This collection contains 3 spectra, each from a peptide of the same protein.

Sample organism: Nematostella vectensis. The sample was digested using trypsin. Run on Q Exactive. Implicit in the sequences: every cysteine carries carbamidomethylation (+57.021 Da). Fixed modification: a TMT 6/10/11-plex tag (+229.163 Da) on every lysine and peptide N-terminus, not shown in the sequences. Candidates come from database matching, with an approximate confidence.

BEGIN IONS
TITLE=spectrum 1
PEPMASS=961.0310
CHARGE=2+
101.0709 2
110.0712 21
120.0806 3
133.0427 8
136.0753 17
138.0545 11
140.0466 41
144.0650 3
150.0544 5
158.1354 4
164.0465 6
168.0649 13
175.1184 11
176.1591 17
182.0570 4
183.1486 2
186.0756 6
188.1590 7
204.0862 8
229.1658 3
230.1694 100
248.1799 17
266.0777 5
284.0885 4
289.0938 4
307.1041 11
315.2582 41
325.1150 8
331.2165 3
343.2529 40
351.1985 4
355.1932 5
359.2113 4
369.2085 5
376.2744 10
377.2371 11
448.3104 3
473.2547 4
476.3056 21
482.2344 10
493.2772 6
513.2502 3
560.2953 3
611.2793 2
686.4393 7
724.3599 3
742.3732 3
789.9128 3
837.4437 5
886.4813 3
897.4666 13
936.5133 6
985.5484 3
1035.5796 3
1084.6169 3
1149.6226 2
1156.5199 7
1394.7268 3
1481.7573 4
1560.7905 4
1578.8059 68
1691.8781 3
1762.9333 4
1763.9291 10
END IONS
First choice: IPSGSTNVVIIEYGSR
Assignment confidence: 99%
Fragment assignments: 136.0753 = imm Y | 175.1184 = y1 | 230.1694 = whole tag | 315.2582 = a1 | 343.2529 = b1 | 482.2344 = y4 | 611.2793 = y5 | 724.3599 = y6 | 789.9128 = y15^2 | 837.4437 = y7 | 886.4813 = b7 | 936.5133 = y8 | 985.5484 = b8 | 1035.5796 = y9 | 1084.6169 = b9 | 1149.6226 = y10 | 1394.7268 = y13 | 1481.7573 = y14 | 1560.7905 = y15-18 | 1578.8059 = y15

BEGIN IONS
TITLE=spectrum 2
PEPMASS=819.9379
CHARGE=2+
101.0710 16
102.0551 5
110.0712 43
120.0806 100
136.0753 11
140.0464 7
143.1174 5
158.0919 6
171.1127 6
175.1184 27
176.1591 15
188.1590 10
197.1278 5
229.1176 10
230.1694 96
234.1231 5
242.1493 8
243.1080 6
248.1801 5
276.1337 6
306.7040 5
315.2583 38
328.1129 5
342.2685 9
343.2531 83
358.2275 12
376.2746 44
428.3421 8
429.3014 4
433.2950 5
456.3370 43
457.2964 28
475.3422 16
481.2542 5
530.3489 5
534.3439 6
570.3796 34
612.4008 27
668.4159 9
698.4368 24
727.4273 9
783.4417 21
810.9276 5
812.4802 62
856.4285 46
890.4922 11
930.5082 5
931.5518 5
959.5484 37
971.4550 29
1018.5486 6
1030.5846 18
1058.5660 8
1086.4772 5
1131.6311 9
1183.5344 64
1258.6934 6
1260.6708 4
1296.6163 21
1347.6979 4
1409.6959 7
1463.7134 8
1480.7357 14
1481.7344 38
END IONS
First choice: IIPDDFQFASTR
Assignment confidence: 99%
Fragment assignments: 101.0710 = imm Q | 120.0806 = imm F | 158.0919 = y1-17 | 175.1184 = y1 | 230.1694 = whole tag | 276.1337 = internal FQ | 315.2583 = a1 | 328.1129 = internal PDD | 343.2531 = b1 | 428.3421 = a2 | 456.3370 = b2 | 668.4159 = b4 | 783.4417 = b5 | 810.9276 = p-18^2 | 856.4285 = y7 | 930.5082 = b6 | 971.4550 = y8 | 1058.5660 = b7 | 1086.4772 = y9 | 1183.5344 = y10 | 1296.6163 = y11

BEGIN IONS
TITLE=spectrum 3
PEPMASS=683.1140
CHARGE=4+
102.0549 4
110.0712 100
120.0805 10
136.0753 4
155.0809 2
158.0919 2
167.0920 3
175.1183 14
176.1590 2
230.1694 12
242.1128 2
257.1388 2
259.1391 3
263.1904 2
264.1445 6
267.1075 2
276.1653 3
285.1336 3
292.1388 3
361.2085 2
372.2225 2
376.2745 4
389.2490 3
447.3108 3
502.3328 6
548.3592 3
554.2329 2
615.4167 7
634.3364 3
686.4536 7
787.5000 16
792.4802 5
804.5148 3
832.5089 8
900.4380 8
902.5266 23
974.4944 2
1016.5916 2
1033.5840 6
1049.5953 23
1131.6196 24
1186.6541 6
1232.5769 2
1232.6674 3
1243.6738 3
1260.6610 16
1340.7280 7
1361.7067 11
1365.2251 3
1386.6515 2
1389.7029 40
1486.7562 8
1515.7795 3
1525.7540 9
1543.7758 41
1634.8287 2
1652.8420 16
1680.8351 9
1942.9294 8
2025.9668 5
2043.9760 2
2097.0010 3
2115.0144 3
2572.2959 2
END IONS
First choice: MNKPSDEEPGHFDTAILLTR
Assignment confidence: 99%
Fragment assignments: 102.0549 = imm E | 110.0712 = imm H | 120.0805 = imm F | 155.0809 = internal PG | 158.0919 = y1-17 | 175.1183 = y1 | 230.1694 = whole tag | 257.1388 = internal HF-28 | 259.1391 = y2-17 | 276.1653 = y2 | 285.1336 = internal HF | 292.1388 = internal PGH | 361.2085 = b1 | 372.2225 = y3-17 | 389.2490 = y3 | 502.3328 = y4 | 554.2329 = internal PGHFD | 615.4167 = y5 | 686.4536 = y6 | 787.5000 = y7 | 804.5148 = a3 | 832.5089 = b3 | 902.5266 = y8 | 1016.5916 = b5 | 1049.5953 = y9 | 1131.6196 = b6 | 1186.6541 = y10 | 1232.6674 = a7 | 1243.6738 = y11 | 1260.6610 = b7 | 1340.7280 = y12 | 1361.7067 = a8 | 1389.7029 = b8 | 1486.7562 = b9 | 1515.7795 = a10 | 1525.7540 = b10-18 | 1543.7758 = b10 | 1652.8420 = a11 | 1680.8351 = b11 | 1942.9294 = b13 | 2025.9668 = b14-18 | 2043.9760 = b14 | 2097.0010 = b15-18 | 2115.0144 = b15

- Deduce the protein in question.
  A disintegrin and metalloproteinase with thrombospondin motifs 9 (NEMVEDRAFT_v1g95408, A7RW19).